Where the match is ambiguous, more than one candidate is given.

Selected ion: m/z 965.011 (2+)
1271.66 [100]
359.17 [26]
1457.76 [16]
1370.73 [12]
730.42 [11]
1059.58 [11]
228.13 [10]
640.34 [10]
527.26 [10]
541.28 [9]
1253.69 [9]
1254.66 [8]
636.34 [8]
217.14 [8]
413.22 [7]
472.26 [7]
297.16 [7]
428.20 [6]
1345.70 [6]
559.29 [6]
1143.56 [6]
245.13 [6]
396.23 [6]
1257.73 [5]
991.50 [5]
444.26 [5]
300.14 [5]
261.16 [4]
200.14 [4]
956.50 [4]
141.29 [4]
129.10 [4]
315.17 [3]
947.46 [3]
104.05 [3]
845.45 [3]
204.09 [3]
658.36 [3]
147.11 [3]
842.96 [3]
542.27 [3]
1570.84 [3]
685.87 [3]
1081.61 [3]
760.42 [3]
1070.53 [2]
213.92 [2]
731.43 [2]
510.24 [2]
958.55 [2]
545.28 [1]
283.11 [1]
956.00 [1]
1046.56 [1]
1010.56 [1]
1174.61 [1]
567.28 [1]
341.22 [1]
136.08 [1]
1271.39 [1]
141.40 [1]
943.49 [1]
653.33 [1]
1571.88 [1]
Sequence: MINLSVPDTIDERAINK
Reliability: 99%
Lower-ranked matches: none close
PTMs: none | Monoisotopic mass: 1928.0037 Da | Share of listed intensity explained: 72% | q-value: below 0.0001 | Source protein: Plastin-3 (Pls3, Q99K51) | Location: 169-185 | Stretches of unproven order: M1-I2, T9-I10, E12-I15
Labelled peaks:
1271.66 [100] y(11)
359.17 [26] b(3)
1457.76 [16] y(13)
1370.73 [12] y(12)
730.42 [11] y(6)
1059.58 [11] y(9)
228.13 [10] int(IN)
640.34 [10] b(6)-18
527.26 [10] n/a
541.28 [9] b(5)-18
1253.69 [9] n/a
1254.66 [8] n/a
636.34 [8] y(11)(2+)
217.14 [8] a(2)
413.22 [7] n/a
472.26 [7] b(4)
297.16 [7] int(NLS-18)
428.20 [6] n/a
1345.70 [6] n/a
559.29 [6] b(5)
1143.56 [6] n/a
245.13 [6] b(2)
396.23 [6] n/a
1257.73 [5] n/a
991.50 [5] n/a
444.26 [5] a(4)
300.14 [5] n/a
261.16 [4] y(2)
200.14 [4] int(IN-28)
956.50 [4] prec-17(2+)
141.29 [4] n/a
129.10 [4] y(1)-18
315.17 [3] int(NLS)
947.46 [3] n/a
104.05 [3] M immonium
845.45 [3] y(7)
204.09 [3] n/a
658.36 [3] b(6)
147.11 [3] y(1)
842.96 [3] y(15)(2+)
542.27 [3] b(5)-17
1570.84 [3] y(14)
685.87 [3] y(12)(2+)
1081.61 [3] n/a
760.42 [3] n/a
1070.53 [2] n/a
213.92 [2] n/a
731.43 [2] n/a
510.24 [2] n/a
958.55 [2] n/a
545.28 [1] n/a
283.11 [1] n/a
956.00 [1] prec-18(2+)
1046.56 [1] n/a
1010.56 [1] n/a
1174.61 [1] y(10)
567.28 [1] n/a
341.22 [1] int(INL)
136.08 [1] n/a
1271.39 [1] n/a
141.40 [1] n/a
943.49 [1] n/a
653.33 [1] n/a
1571.88 [1] n/a

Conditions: Organism(s): Mus musculus. The enzyme used for digestion was trypsin. Instrument: Q Exactive HF (fragmentation by HCD).